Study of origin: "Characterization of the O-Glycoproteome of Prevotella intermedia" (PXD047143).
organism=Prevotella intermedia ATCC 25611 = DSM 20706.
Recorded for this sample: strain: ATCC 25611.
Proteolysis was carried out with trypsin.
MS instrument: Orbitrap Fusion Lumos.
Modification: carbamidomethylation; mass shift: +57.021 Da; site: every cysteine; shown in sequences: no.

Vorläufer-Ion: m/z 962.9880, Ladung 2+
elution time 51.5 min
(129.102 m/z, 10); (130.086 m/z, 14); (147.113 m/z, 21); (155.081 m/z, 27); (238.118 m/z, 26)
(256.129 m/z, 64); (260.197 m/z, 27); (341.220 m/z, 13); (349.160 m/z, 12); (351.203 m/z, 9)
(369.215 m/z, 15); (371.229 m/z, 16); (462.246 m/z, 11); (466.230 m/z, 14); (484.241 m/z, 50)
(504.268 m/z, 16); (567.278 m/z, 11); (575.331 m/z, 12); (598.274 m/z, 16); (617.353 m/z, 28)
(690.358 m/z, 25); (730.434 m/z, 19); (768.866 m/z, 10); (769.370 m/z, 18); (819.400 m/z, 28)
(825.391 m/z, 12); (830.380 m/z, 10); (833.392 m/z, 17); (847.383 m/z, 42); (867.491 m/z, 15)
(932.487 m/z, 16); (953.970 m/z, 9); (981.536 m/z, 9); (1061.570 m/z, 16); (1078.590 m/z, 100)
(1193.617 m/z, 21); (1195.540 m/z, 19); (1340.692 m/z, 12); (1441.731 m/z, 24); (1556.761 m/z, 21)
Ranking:
1. PGTLDTFDPNHILDEIK | 99%
Modifications: none
Monoisotopic mass: 1923.9578 Da
Precursor mass error: +1.9 ppm
Bond coverage: 15 of 16
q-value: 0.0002
Measured neutral mass: 1923.961 Da
Order taken from the database: P1-G2
Fragment matches: 129.102: y1-H2O, 130.086: y1-NH3, 147.113: y1, 155.081: b2, 238.118: b3-H2O, 256.129: b3, 260.197: y2, 341.220: a4, 349.160: internal PNH, 351.203: b4-H2O, 369.215: b4, 371.229: y3-H2O, 462.246: internal PNHI, 466.230: b5-H2O, 484.241: b5, 504.268: y4, 567.278: b6-H2O, 575.331: internal PNHIL, 598.274: b11²⁺, 617.353: y5, 690.358: internal PNHILD, 730.434: y6, 768.866: b14²⁺, 769.370: b14²⁺ 13C, 833.392: b15²⁺, 847.383: b8, 867.491: y7, 981.536: y8, 1061.570: y9-NH3, 1078.590: y9, 1193.617: y10, 1195.540: b11, 1340.692: y11, 1441.731: y12, 1556.761: y13